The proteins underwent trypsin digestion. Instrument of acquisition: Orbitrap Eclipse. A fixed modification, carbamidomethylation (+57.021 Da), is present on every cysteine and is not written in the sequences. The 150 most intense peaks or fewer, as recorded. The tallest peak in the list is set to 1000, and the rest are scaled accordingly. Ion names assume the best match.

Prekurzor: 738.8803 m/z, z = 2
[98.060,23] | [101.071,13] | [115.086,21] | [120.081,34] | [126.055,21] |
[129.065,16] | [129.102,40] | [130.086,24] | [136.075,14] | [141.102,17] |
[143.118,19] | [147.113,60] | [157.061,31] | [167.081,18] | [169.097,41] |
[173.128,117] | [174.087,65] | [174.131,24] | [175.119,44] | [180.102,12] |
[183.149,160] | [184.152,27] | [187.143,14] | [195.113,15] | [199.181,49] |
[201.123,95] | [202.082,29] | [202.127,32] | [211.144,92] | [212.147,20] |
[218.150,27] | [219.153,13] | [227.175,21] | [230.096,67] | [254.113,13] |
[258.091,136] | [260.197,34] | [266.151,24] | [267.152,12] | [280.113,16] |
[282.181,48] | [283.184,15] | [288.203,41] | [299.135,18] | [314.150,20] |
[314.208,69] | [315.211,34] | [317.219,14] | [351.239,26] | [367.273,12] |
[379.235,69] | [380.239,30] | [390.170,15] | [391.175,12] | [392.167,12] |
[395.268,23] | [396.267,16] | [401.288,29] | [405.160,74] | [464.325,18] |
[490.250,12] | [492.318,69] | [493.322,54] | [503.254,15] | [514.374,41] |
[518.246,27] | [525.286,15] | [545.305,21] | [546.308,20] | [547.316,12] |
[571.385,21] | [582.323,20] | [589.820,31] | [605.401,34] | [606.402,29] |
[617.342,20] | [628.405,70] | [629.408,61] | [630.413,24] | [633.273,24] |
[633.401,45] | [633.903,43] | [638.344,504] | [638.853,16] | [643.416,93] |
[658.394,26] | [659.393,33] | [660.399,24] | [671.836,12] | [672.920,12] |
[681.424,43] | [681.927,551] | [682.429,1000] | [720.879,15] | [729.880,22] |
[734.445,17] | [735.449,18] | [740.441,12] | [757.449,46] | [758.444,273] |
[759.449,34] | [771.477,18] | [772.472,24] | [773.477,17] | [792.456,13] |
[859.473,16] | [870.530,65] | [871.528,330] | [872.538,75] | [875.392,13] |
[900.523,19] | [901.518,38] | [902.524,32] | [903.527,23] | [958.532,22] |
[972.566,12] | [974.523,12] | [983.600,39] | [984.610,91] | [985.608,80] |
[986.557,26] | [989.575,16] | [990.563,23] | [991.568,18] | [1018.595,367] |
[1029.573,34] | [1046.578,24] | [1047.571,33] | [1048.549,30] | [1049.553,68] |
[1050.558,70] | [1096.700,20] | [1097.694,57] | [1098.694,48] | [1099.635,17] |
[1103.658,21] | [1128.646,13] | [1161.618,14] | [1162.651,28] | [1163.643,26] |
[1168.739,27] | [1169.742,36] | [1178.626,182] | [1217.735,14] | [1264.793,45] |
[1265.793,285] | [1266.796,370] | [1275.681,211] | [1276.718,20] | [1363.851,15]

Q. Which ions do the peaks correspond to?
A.
m/z 175.119: y1
m/z 288.203: y2
m/z 401.288: y3
m/z 514.374: y4
m/z 643.416: y5
m/z 758.444: y6
m/z 871.528: y7
m/z 1018.595: y8
m/z 1178.626: y9
m/z 589.820: y9 2+
m/z 1275.681: y10
m/z 638.344: y10 2+
m/z 202.082: b2
m/z 299.135: b3
m/z 174.087: a2
m/z 729.880: precursor-H2O 2+
m/z 405.160: internal-PCF
m/z 518.246: internal-PCFI
m/z 633.273: internal-PCFID
m/z 120.081: immonium F
m/z 759.449: y6 iso1
m/z 872.538: y7 iso1

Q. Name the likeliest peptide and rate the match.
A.
1. NSPCFIDELILR | near certain, 99%

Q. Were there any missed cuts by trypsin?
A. Missed sites: 0.